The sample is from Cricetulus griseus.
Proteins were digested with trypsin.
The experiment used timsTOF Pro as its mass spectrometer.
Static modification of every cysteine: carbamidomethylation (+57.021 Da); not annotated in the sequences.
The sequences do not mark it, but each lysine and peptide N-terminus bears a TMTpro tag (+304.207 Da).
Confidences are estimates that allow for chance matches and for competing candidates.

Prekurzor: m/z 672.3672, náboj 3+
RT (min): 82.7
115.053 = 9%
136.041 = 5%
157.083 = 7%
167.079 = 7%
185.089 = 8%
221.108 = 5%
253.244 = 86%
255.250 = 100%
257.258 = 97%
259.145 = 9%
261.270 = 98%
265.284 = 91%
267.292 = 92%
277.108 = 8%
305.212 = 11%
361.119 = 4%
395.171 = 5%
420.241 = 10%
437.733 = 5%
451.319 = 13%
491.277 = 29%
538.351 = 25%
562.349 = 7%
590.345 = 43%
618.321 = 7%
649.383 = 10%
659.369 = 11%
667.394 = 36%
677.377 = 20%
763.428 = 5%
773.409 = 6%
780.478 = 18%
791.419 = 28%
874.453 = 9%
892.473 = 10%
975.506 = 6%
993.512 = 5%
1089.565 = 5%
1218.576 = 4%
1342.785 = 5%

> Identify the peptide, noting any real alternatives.
DAVSNTTNQLESK (prob. 99%)

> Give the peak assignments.
- 451.319: y1
- 538.351: y2
- 667.394: y3
- 780.478: y4
- 420.241: b1
- 491.277: b2
- 590.345: b3
- 677.377: b4
- 791.419: b5
- 892.473: b6
- 993.512: b7
- 649.383: y3-18
- 659.369: b4-18
- 773.409: b5-18
- 874.453: b6-18
- 975.506: b7-18
- 562.349: a3
- 763.428: a5
- 305.212: tag ion